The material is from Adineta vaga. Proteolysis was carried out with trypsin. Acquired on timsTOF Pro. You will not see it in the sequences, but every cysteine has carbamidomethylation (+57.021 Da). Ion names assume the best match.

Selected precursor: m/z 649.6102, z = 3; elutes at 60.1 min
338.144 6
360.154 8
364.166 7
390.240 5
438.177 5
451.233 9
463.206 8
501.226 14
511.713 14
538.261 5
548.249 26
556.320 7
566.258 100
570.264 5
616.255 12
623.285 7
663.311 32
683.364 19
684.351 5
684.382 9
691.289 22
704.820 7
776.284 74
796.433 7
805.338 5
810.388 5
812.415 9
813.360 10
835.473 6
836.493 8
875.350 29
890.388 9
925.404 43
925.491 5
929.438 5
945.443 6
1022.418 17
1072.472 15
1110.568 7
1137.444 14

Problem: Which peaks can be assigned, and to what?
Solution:
b5: 566.26
y6: 776.28
b8: 925.40
b6: 663.31
y7: 875.35
b5-H2O: 548.25
y11^2: 691.29
y8: 1022.42
b9: 1072.47
y4: 501.23
y9: 1137.44
y8^2: 511.71
y5: 616.26
b4: 451.23
b8^2: 463.21
internal-DPF: 360.15
y3: 364.17
b3: 338.14
b7: 810.39
a5: 538.26
y7^2: 438.18
y13^2: 805.34

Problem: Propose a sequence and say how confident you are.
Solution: HAELDPFDFVCDHCGK
Posterior probability: 99%

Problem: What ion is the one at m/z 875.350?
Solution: m/z 875.350 = y7; the last 7 residues (VCDHCGK), charge 1+.

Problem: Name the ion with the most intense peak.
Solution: The ion b5 gives the peak at m/z 566.258; it corresponds to the first 5 residues (HAELD), charge 1+.